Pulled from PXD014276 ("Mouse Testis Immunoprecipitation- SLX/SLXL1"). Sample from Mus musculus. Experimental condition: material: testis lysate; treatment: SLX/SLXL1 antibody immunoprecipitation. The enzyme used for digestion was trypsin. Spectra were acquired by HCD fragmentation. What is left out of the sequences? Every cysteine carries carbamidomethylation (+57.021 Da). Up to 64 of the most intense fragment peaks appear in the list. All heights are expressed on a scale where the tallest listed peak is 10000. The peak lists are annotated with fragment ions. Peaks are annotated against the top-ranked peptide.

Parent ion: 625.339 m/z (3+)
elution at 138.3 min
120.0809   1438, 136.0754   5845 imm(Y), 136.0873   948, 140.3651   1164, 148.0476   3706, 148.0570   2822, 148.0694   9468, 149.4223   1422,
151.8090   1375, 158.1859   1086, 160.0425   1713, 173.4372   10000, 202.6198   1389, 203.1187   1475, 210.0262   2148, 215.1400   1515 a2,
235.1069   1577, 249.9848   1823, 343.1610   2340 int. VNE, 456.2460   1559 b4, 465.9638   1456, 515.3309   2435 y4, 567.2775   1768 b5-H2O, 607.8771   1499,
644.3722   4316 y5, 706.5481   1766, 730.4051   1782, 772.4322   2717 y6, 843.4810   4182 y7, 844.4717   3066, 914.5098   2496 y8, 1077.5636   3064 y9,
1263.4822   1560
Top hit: ELVNEVIYAAQENLIR (very likely)
Modified residues: none | Elemental formula: C83H136N22O27 | Intensity explained: 37% | Cleavages seen: 7 of 15 | Source protein: Beta-gamma crystallin domain containing 3 (Crybg3, A0A338P6N4) | Position in protein: 1287-1302 | Observed mass: 1872.995 Da | Stretches of unproven order: E1-N4, E5-I7, N13-R16